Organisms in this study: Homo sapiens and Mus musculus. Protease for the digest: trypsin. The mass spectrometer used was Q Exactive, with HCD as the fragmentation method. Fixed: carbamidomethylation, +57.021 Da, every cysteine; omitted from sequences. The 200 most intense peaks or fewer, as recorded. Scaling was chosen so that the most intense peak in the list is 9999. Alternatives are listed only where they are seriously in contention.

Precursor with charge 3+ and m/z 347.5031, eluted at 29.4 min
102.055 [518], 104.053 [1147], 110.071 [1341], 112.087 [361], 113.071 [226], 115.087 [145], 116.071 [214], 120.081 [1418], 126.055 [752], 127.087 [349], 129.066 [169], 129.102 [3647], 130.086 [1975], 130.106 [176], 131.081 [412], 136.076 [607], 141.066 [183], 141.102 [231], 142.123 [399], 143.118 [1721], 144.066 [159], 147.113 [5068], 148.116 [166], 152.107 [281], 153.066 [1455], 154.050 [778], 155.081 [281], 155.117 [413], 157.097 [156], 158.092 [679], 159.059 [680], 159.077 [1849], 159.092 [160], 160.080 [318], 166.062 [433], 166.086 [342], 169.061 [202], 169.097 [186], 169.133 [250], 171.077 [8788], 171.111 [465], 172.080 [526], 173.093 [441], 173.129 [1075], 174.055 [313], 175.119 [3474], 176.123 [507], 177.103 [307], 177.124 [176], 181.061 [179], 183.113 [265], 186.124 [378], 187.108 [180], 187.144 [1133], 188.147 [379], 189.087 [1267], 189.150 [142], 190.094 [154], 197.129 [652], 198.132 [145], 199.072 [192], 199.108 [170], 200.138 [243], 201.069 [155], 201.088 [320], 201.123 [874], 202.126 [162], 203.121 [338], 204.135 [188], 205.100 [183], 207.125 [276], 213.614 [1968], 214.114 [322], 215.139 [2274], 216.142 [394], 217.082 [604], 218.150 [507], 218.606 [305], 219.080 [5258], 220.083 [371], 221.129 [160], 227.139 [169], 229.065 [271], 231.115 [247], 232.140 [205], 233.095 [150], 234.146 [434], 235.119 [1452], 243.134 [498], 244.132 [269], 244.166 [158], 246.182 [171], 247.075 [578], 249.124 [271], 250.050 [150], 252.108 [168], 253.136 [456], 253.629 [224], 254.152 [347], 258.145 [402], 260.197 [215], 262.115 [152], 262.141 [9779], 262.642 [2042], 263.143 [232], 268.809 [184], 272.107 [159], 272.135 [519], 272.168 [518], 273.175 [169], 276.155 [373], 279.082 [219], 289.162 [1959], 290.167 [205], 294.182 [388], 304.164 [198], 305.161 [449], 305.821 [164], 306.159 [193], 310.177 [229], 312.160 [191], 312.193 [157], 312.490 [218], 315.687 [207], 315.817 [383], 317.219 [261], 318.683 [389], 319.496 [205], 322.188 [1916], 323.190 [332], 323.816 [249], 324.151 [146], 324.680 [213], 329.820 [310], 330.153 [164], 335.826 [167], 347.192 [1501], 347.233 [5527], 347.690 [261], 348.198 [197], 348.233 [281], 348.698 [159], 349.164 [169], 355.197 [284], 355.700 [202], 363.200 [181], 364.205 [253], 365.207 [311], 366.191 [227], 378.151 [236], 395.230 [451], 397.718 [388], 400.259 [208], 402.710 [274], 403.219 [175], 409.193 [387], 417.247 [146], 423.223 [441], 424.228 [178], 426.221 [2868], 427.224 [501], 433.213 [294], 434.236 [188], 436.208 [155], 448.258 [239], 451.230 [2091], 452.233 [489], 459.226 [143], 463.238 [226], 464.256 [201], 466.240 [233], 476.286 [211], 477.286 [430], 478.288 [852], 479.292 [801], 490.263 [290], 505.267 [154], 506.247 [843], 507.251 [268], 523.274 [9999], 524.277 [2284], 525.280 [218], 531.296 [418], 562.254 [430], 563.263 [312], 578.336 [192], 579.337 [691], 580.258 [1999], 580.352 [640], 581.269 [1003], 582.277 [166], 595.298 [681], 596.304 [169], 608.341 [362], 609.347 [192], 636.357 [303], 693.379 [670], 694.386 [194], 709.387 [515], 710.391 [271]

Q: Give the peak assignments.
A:
m/z 104.053: Imm-M
m/z 110.071: Imm-H
m/z 112.087: Imm-R-NH3
m/z 158.092: y1-NH3
m/z 175.119: y1
m/z 176.123: y1 13C
m/z 177.124: y1 13C2
m/z 205.100: y3-NH3^2
m/z 213.614: y3^2
m/z 214.114: y3^2 13C
m/z 219.080: a2
m/z 220.083: a2 13C
m/z 229.065: b2-H2O
m/z 247.075: b2
m/z 253.629: y4-NH3^2
m/z 262.141: y4^2
m/z 262.642: y4^2 13C
m/z 263.143: y4^2 13C2
m/z 272.135: y2-NH3
m/z 289.162: y2
m/z 290.167: y2 13C
m/z 318.683: y5^2
m/z 349.164: int(PHN)
m/z 397.718: y7^2
m/z 409.193: y3-NH3
m/z 426.221: y3
m/z 427.224: y3 13C
m/z 463.238: y8^2
m/z 505.267: y4-H2O
m/z 506.247: y4-NH3
m/z 507.251: y4-NH3 13C
m/z 523.274: y4
m/z 524.277: y4 13C
m/z 525.280: y4 13C2
m/z 636.357: y5
m/z 693.379: y6
m/z 694.386: y6 13C

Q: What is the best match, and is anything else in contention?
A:
#1 DMTGLPHNR, probability 0.99

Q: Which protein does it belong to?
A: Arf-GAP domain and FG repeat-containing protein 1 (AGFG1, P52594, Homo sapiens), residues 19 to 27; it is shared, with other genes numbering 1.

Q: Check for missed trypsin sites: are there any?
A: The peptide contains none.